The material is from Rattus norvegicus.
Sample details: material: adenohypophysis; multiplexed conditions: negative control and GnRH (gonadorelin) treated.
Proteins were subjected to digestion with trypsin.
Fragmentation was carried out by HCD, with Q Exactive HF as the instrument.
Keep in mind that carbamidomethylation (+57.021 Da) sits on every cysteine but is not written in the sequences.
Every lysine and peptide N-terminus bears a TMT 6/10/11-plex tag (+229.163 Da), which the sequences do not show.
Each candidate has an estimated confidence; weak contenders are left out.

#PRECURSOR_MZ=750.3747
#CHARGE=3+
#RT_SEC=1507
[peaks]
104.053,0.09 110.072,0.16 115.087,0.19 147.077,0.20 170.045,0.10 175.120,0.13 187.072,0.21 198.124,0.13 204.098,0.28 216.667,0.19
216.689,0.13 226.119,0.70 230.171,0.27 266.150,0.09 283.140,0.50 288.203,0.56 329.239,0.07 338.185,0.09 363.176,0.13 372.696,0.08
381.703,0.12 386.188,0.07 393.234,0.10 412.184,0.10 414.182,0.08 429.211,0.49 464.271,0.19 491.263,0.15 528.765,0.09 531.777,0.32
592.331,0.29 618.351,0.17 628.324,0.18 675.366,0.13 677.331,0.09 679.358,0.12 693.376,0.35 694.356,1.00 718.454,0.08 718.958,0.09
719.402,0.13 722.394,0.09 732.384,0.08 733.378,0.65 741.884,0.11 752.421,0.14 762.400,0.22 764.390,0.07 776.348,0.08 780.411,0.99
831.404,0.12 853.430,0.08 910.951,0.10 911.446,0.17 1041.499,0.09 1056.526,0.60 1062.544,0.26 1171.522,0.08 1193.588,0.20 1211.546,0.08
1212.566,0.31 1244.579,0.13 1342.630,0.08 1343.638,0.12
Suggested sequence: YAQTSPQGMPQHPPAPQGQ [99%]
Mods: only the fixed ones
Chemical formula: C95[13C]4H150N27[15N]O30S
Bonds covered: 13 of 18
Source protein: Far upstream element-binding protein 1 (Fubp1, Q32PX7)
Residues: 621-639
Taxon: Rattus norvegicus
Precursor neutral mass: 2248.102 Da
Fragment matches:
694.356,y7
780.411,b5
226.119,int(PQ)
1056.526,y10
283.140,int(PQG)
429.211,y4
693.376,b4
592.331,b3
204.098,y2
230.171,tag ion
1062.544,b8
762.400,b5-18
187.072,y2-17
1193.588,b9
147.077,y1
464.271,b2
628.324,int(PQHPPA)
911.446,b15^2+ isotope
110.072,Imm-H
491.263,int(PPAPQ)
752.421,a5
1244.579,y12
198.124,int(PQ-28)
363.176,int(PQH)
675.366,b4-18
831.404,y8
910.951,b15^2+
393.234,b1
412.184,y4-17
266.150,int(PPA)
104.053,Imm-M
528.765,y10^2+
677.331,y7-17
414.182,int(PQGM)